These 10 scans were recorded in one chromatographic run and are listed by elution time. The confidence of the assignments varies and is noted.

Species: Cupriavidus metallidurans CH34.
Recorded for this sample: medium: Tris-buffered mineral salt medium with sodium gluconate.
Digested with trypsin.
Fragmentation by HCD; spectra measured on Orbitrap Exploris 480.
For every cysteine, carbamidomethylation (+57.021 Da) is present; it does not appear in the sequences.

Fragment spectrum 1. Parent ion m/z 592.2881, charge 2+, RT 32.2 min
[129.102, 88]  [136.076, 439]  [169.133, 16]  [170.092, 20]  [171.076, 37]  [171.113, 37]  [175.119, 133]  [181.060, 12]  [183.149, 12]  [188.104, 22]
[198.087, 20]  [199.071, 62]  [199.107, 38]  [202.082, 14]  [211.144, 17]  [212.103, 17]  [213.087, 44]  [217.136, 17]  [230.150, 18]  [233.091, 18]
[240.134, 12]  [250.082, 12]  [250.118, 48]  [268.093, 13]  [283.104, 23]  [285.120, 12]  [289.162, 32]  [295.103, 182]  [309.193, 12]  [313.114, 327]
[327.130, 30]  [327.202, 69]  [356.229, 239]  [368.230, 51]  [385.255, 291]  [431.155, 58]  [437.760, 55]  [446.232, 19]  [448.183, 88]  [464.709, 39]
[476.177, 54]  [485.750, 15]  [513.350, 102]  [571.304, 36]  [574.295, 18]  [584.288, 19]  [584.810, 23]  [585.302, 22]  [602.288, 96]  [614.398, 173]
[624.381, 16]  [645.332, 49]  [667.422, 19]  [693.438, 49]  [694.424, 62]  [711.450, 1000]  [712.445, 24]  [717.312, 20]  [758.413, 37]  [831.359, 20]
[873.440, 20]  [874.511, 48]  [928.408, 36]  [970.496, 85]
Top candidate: VGVPNDPTN[Deamidated]GGR, probability 70%
Peak identities: [(175.119, "y1"), (602.288, "y6"), (129.102, "a2"), (464.709, "y9^2"), (928.408, "y9"), (289.162, "y3"), (717.312, "y7"), (831.359, "y8")]

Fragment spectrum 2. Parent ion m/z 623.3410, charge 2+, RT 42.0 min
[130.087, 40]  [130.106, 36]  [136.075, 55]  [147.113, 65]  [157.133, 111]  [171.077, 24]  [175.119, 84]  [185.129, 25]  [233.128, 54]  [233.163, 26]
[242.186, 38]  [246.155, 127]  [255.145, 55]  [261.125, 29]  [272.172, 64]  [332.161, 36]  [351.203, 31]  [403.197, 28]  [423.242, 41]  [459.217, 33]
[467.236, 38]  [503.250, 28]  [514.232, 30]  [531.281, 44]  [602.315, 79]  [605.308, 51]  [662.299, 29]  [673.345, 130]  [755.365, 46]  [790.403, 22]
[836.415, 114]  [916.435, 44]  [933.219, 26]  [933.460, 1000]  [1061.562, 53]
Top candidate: ALKPYAAMQPR, probability 99%
Chemical formula: C56H92N16O14S | Theoretical neutral mass: 1244.6700 Da | Mass error: -2.0 ppm | Stretches of unproven order: A1-L2, M8-Q9
Peak identities: [(933.460, "y8"), (673.345, "y6"), (836.415, "y7"), (157.133, "a2"), (175.119, "y1"), (602.315, "y5"), (272.172, "y2"), (136.075, "immonium Y"), (255.145, "y2-NH3"), (233.128, "internal-PY-CO"), (1061.562, "y9"), (531.281, "y4"), (916.435, "y8-NH3"), (467.236, "y8^2"), (242.186, "internal-LK"), (332.161, "internal-PYA"), (662.299, "internal-PYAAMQ"), (261.125, "internal-PY"), (403.197, "internal-PYAA"), (185.129, "b2")]

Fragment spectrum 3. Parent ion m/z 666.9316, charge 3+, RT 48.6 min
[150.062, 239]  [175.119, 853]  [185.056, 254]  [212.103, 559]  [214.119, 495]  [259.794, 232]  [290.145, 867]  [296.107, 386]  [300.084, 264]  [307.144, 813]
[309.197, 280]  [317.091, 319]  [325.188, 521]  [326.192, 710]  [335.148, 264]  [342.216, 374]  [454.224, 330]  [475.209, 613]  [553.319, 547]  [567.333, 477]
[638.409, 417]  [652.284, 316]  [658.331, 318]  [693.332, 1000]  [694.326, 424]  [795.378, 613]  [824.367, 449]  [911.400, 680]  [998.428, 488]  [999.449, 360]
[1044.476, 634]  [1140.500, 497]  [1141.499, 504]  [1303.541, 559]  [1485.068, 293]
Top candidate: AAN[Deamidated]DCYYTEDHYNSFK, probability 70%
Peak identities: [(795.378, "y6"), (1303.541, "y10"), (1141.499, "y9+i"), (1140.500, "y9"), (658.331, "y5"), (652.284, "y10^2")]

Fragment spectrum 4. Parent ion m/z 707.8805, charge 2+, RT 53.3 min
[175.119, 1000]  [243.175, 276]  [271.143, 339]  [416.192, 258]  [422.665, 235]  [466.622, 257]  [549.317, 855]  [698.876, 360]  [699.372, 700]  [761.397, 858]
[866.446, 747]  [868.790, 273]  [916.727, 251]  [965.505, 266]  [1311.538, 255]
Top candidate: AAAGINRPDVFQR, probability 90%
Chemical formula: C61H99N21O18 | Theoretical neutral mass: 1413.7477 Da | Mass error: -0.9 ppm | Stretches of unproven order: A1-G4, I5-R7, P8-D9, F11-Q12
Peak identities: [(175.119, "y1"), (761.397, "y6"), (549.317, "y4"), (866.446, "b9"), (699.372, "p-NH3^2"), (698.876, "p-H2O^2"), (271.143, "b4"), (965.505, "b10")]

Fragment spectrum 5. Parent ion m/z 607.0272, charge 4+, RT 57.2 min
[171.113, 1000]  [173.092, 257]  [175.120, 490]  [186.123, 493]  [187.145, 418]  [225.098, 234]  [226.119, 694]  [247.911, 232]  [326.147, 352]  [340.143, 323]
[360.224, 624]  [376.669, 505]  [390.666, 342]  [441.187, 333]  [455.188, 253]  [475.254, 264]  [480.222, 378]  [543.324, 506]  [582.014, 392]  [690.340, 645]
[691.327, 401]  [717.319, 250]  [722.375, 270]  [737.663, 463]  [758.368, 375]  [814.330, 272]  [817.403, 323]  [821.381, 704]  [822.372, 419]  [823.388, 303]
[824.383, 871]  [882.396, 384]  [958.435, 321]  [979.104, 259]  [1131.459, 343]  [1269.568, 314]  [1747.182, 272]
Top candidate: TPQNDSHMATAIAEHMTNN[Deamidated]NVK, probability 85%
Chemical formula: C98H157N31O37S2 | Theoretical neutral mass: 2424.0798 Da | Mass error: -0.0 ppm | Stretches of unproven order: T1-H7, M8-E14, T17-N18, N20-K22
Peak identities: [(171.113, "a2"), (821.381, "y7"), (690.340, "y6"), (360.224, "y3"), (390.666, "b7^2"), (340.143, "internal-HMA"), (958.435, "y8"), (823.388, "y15^2"), (475.254, "y4"), (455.188, "internal-PQND")]

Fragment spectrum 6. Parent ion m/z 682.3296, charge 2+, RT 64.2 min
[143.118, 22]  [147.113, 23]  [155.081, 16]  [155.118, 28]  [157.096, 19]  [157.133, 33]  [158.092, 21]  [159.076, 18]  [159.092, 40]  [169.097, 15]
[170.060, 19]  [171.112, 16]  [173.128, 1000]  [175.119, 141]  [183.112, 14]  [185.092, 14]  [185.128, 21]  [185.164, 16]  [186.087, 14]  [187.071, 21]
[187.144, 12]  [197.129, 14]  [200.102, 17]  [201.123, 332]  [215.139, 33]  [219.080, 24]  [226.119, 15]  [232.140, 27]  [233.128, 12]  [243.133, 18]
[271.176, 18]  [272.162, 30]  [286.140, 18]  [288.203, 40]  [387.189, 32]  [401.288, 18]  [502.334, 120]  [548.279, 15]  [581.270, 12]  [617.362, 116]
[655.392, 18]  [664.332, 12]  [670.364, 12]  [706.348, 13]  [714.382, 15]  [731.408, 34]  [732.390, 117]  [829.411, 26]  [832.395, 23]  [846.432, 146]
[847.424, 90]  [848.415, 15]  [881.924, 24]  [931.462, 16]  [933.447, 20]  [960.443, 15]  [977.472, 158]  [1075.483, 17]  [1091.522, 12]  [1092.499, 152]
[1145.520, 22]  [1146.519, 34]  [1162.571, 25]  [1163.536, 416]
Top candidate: TVADMNN[Deamidated]DTILR, probability 80% or TVADMN[Deamidated]NDTILR, probability 15%
These differ only in where the modification sits.
Peak identities (best match): [(173.128, "a2"), (1163.536, "y10"), (201.123, "b2"), (977.472, "y8"), (1092.499, "y9"), (846.432, "y7"), (175.119, "y1"), (502.334, "y4"), (732.390, "y6"), (617.362, "y5"), (288.203, "y2"), (1146.519, "y10-NH3"), (215.139, "internal-TI"), (387.189, "b4"), (272.162, "b3"), (829.411, "y7-NH3"), (143.118, "internal-VA-CO"), (1145.520, "y10-H2O"), (187.071, "internal-AD"), (158.092, "y1-NH3"), (271.176, "y2-NH3"), (401.288, "y3"), (286.140, "internal-VAD"), (159.076, "internal-AD-CO"), (171.112, "internal-VA"), (714.382, "y6-H2O"), (960.443, "y8-NH3"), (197.129, "internal-TI-H2O"), (183.112, "b2-H2O"), (187.144, "internal-TI-CO")]

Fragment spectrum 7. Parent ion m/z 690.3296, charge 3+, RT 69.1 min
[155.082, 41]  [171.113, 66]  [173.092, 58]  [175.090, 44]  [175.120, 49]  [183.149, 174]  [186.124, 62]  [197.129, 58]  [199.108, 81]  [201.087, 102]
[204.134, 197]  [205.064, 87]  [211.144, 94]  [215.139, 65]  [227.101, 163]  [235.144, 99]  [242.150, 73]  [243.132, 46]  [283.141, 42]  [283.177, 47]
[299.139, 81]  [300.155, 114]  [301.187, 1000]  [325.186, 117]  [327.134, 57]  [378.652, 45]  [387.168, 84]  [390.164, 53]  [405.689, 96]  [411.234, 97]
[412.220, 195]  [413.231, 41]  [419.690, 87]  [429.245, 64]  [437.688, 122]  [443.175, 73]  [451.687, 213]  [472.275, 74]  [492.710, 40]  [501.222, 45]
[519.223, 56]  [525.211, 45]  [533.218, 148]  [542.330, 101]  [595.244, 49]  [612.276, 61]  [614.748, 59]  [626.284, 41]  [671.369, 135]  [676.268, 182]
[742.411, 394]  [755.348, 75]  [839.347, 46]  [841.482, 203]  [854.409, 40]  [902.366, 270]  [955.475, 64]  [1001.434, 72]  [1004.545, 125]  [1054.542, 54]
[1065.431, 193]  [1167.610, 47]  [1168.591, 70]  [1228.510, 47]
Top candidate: M[Oxidation]GN[Deamidated]GKGNPEYYVAEIQPGK, probability 80% or M[Oxidation]GNGKGN[Deamidated]PEYYVAEIQPGK, probability 15%
These differ only in where the modification sits.
Peak identities (best match): [(301.187, "y3"), (742.411, "y7"), (902.366, "b9"), (451.687, "b9^2"), (841.482, "y8"), (204.134, "y2"), (412.220, "y4-NH3"), (1065.431, "b10"), (676.268, "b7"), (227.101, "internal-PE"), (533.218, "b10^2"), (671.369, "y6"), (1004.545, "y9"), (300.155, "internal-VAE"), (201.087, "internal-AE"), (542.330, "y5"), (411.234, "y4-H2O"), (205.064, "b2"), (387.168, "b8^2"), (199.108, "internal-PE-CO"), (299.139, "internal-YY-CO"), (242.150, "internal-IQ"), (443.175, "b9-NH3^2"), (1001.434, "b10-CH4SO"), (171.113, "internal-VA"), (215.139, "internal-EI-CO"), (429.245, "y4"), (186.124, "y2-H2O"), (612.276, "b7-CH4SO"), (614.748, "b11^2"), (173.092, "internal-AE-CO"), (327.134, "internal-YY"), (390.164, "internal-PEY"), (1167.610, "y10"), (1228.510, "b11"), (283.177, "y3-H2O"), (243.132, "internal-EI"), (378.652, "b8-NH3^2"), (283.141, "internal-QPG"), (155.082, "internal-PG")]

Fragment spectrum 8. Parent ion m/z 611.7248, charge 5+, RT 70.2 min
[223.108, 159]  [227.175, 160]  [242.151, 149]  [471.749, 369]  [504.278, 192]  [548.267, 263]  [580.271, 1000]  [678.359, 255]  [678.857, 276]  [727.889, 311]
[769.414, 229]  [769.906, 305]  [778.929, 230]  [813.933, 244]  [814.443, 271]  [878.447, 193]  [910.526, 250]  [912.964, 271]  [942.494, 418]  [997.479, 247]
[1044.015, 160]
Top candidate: KLAHIVPNHETDVTAESVVAPNEVEQVK isolated at M+1, probability 60%
Peak identities: [(942.494, "y8"), (471.749, "y8^2"), (727.889, "b13^2"), (769.906, "b14-NH3^2"), (678.857, "b12^2+i"), (912.964, "b17-H2O^2"), (678.359, "b12^2"), (813.933, "b15^2"), (769.414, "b14-H2O^2"), (878.447, "b16^2")]

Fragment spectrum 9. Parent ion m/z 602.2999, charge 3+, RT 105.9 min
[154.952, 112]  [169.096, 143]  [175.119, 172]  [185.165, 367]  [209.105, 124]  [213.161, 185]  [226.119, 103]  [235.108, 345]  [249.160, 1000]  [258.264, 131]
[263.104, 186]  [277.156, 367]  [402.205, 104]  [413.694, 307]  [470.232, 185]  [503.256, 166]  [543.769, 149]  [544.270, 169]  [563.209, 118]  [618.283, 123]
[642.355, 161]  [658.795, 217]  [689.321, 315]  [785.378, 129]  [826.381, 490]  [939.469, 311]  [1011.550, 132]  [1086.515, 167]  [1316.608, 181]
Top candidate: YIVIDN[Deamidated]FLHADQAER, probability 90%
Chemical formula: C81H121N21O26 | Theoretical neutral mass: 1803.8792 Da | Mass error: -0.7 ppm | Stretches of unproven order: Y1-I2, V3-I4, D5-N6, Q12-E14
Peak identities: [(249.160, "a2"), (826.381, "y7"), (185.165, "internal-IV-CO"), (277.156, "b2"), (235.108, "internal-N[Deamidated]F-CO"), (689.321, "y6"), (939.469, "y8"), (413.694, "y7^2"), (658.795, "y11^2"), (263.104, "internal-N[Deamidated]F"), (470.232, "y8^2"), (213.161, "internal-IV"), (175.119, "y1"), (544.270, "y9^2+i"), (503.256, "y4"), (543.769, "y9^2"), (209.105, "internal-HA"), (618.283, "y5")]

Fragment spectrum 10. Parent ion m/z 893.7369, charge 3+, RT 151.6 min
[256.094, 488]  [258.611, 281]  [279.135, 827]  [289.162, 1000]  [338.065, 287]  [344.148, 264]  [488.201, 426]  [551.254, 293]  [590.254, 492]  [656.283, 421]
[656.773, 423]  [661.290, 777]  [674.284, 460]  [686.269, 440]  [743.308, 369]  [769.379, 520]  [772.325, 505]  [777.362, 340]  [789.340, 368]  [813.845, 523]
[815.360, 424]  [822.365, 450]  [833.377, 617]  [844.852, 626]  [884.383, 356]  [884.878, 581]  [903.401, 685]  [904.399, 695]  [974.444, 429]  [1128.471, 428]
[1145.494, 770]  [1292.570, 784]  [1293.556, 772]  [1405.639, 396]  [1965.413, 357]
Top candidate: N[Deamidated]ASVDWSAIDDVIFGNANQAGEDNR, probability 90%
Chemical formula: C112H167N33O44 | Theoretical neutral mass: 2678.1845 Da | Mass error: +1.6 ppm | Stretches of unproven order: N1-D5, S7-V12, G15-N16, G21-D23, N24-R25
Peak identities: [(289.162, "y2"), (1292.570, "y12"), (661.290, "y6"), (1145.494, "y11"), (904.399, "y8+i"), (903.401, "y8"), (772.325, "y7-NH3"), (590.254, "y5"), (256.094, "b3-H2O"), (674.284, "b6"), (974.444, "y9"), (1128.471, "y11-NH3"), (488.201, "b5"), (1405.639, "y13"), (743.308, "b7-H2O"), (789.340, "y7"), (258.611, "y4-NH3^2"), (344.148, "internal-IDD")]